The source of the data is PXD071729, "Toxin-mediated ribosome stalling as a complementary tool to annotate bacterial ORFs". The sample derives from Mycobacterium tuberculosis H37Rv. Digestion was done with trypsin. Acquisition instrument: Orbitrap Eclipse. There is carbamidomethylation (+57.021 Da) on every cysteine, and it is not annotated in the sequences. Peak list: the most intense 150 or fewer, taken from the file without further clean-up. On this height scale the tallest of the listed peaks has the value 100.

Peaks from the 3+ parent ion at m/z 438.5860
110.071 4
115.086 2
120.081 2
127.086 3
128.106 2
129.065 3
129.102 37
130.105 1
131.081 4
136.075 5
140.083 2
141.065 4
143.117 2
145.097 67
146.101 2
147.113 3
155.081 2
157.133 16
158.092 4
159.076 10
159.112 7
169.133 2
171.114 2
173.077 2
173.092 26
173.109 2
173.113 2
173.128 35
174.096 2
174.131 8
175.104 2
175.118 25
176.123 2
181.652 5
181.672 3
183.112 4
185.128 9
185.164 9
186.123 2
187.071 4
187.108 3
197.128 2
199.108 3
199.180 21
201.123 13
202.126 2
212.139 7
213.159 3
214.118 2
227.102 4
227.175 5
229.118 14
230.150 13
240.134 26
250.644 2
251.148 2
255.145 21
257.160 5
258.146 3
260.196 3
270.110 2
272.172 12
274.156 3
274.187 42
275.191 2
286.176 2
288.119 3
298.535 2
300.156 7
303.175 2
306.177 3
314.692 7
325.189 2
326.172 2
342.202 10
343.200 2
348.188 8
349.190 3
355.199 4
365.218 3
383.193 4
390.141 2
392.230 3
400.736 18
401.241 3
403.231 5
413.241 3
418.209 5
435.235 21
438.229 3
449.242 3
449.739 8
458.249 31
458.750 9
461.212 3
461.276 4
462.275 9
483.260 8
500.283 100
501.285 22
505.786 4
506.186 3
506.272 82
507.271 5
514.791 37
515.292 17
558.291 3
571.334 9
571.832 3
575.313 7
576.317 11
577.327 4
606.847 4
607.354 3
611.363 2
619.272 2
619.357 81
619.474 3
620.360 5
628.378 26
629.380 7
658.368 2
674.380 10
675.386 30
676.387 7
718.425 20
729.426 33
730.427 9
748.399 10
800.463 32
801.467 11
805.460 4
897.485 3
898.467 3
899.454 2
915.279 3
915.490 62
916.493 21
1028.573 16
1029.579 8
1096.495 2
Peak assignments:
mz,ion
175.118,y(1) +R
274.187,y(2) +V
403.231,y(3) +E
500.283,y(4) +P
250.644,y(4)(2+)
628.378,y(5) +K
314.692,y(5)(2+)
729.426,y(6) +T
365.218,y(6)(2+)
800.463,y(7) +A
400.736,y(7)(2+)
915.490,y(8) +D
458.249,y(8)(2+)
1028.573,y(9) +L
514.791,y(9)(2+)
571.334,y(10)(2+) +I
606.847,y(11)(2+) +A
173.092,b(2) +TA
286.176,b(3) +I
158.092,y(1)-NH3
257.160,y(2)-NH3
483.260,y(4)-NH3
306.177,y(5)-NH3(2+)
897.485,y(8)-H2O
898.467,y(8)-NH3
449.242,y(8)-H2O(2+)
449.739,y(8)-NH3(2+)
505.786,y(9)-H2O(2+)
506.272,y(9)-NH3(2+)
155.081,b(2)-H2O
145.097,a(2)
157.133,AI-CO internal
185.128,AI internal
187.071,DA internal
199.108,PE-CO internal
199.180,IL-CO internal
201.123,LD-CO internal
212.139,TK-H2O internal
227.102,PE internal
227.175,IL internal
229.118,LD internal
230.150,TK internal
270.110,DAT-H2O internal
288.119,DAT internal
300.156,LDA internal
326.172,PEV internal
342.202,ILD internal
355.199,KPE internal
413.241,AILD internal
146.101,a(2)+i
176.123,y(1)+i
202.126,LD-CO internal+i
251.148,y(4)(2+)+i
275.191,y(2)+i
401.241,y(7)(2+)+i
458.750,y(8)(2+)+i
501.285,y(4)+i
515.292,y(9)(2+)+i
571.832,y(10)(2+)+i
629.380,y(5)+i
730.427,y(6)+i
801.467,y(7)+i
916.493,y(8)+i
1029.579,y(9)+i
Peptide: TAILDATKPEVR
Estimated confidence: 99%
Mods: none
Precursor mass error: +0.8 ppm
Intensity explained: 63%
Bonds covered: 11 of 11
Source protein: Anti-sigma-K factor RskA (rskA, P9WGX5)
Species: Mycobacterium tuberculosis
Precursor neutral mass: 1312.736 Da
Likely co-fragmented peptide: ASVLAYPR/2 at m/z 438.75, with b(2) 159.076, b(3) 258.146, y(2) 272.172, y(3) 435.235, y(5) 619.357, y(6) 718.425, y(7) 805.460